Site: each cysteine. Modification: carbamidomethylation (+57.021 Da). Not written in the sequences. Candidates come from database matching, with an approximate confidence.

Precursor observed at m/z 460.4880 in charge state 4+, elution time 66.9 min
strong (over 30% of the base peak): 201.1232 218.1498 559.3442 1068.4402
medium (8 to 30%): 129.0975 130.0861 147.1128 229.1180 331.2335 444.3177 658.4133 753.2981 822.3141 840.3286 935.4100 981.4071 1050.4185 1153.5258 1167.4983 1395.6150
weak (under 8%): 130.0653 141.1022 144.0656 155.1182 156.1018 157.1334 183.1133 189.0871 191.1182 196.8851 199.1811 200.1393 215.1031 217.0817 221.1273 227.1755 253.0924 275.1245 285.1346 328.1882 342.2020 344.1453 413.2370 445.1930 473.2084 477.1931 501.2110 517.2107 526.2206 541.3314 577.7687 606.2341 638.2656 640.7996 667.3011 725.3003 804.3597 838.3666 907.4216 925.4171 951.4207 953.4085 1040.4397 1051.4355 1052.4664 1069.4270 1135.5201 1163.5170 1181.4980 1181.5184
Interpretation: DIDTFHHDSLVDLLAK (99%)
Modifications: none | Monoisotopic mass: 1837.9210 Da | Error: +1.0 ppm | Explained intensity: 72% | Cleavages seen: 11 of 15 | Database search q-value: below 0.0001 | Protein: Haloacid dehalogenase (SMACR_03106, A0A8S8ZY02) | Residues: 102-117 | Precursor neutral mass: 1837.923 Da | Residues whose order the peaks leave open: D1-I2, F5-D8
Fragment ions:
ion	m/z
y1	147.1128
y2	218.1498
y3	331.2335
y4	444.3177
y5	559.3442
y6	658.4133
b2	229.1180
b3	344.1453
b4	445.1930
b8	981.4071
b9	1068.4402
b10	1181.5184
b11^2	640.7996
b12	1395.6150
y1-17	130.0861
y2-18	200.1393
y5-18	541.3314
b9-18	1050.4185
b10-18	1163.5170
a2	201.1232
a8	953.4085
a9	1040.4397
a10	1153.5258
internal-DT-28	189.0871
internal-LL-28	199.1811
internal-VD	215.1031
internal-DT	217.0817
internal-LL	227.1755
internal-HD	253.0924
internal-HH	275.1245
internal-FH	285.1346
internal-LVD	328.1882
internal-DLL	342.2020
internal-DLLA	413.2370
internal-DTFH	501.2110

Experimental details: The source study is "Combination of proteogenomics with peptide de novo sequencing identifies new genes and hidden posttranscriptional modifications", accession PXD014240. The biological material was derived from Sordaria macrospora. Recorded for this sample: strain: R19027 (wild type); genotype: wild type; genome: PRJNA391581; material: mycelium; time: 7 days; medium: BMM liquid medium; method: trypsin digestion, pH 8. Proteolytic enzyme: trypsin.